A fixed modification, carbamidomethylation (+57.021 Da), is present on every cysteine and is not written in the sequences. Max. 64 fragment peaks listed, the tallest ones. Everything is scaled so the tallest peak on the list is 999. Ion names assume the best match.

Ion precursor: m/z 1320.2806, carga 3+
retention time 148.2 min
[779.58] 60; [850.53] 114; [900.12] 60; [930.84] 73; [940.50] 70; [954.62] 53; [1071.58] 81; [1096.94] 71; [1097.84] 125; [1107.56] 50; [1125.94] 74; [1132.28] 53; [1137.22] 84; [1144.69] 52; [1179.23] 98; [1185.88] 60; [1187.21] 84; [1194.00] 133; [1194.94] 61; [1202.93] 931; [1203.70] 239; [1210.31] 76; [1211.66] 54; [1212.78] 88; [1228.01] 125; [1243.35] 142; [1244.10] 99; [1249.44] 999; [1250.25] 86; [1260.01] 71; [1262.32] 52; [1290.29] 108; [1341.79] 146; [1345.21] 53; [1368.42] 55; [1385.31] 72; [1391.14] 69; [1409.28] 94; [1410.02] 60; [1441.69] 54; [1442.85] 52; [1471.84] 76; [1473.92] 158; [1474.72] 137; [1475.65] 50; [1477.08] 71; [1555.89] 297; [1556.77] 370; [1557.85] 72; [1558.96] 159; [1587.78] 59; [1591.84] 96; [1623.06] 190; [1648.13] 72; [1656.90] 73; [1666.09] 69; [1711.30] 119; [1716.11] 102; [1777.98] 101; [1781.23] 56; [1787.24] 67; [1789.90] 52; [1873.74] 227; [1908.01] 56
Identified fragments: {"y6": 779.58, "y7": 850.53, "y10": 1211.66, "y12": 1473.92, "y19++": 1125.94, "y21++": 1202.93, "y22++": 1260.01, "y26++": 1477.08, "b10": 1144.69, "b13": 1441.69, "b14": 1555.89, "b22++": 1187.21, "b13 isotope": 1442.85, "y12 isotope": 1474.72}
Candidate peptides:
1) TLPAFSVQYHPEANPGPSDSNYLFDDFVAMMTNFK[Label:13C(6)15N(2)]	highly likely, 90%
Modifications: a heavy SILAC label on K35
Elemental formula: C174[13C]6H256N40[15N]2O55S2
Monoisotopic mass: 3957.8110 Da
Precursor mass error: +2.3 ppm
Share of listed intensity explained: 28%
Backbone bonds with an ion: 10 of 34
Taxon: Staphylococcus aureus
Neutral mass: 3957.820 Da
Order taken from the database: T1-Y9, P11-A13, P15-G16, P17-Y22, F24-D25, D26-V28, M30-K35

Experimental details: Organism of origin: Staphylococcus aureus subsp. aureus str. Newman. Proteins were cut into peptides with trypsin. Dissociation method: CID. Low-resolution MS/MS; allow 0.5 m/z on fragment masses.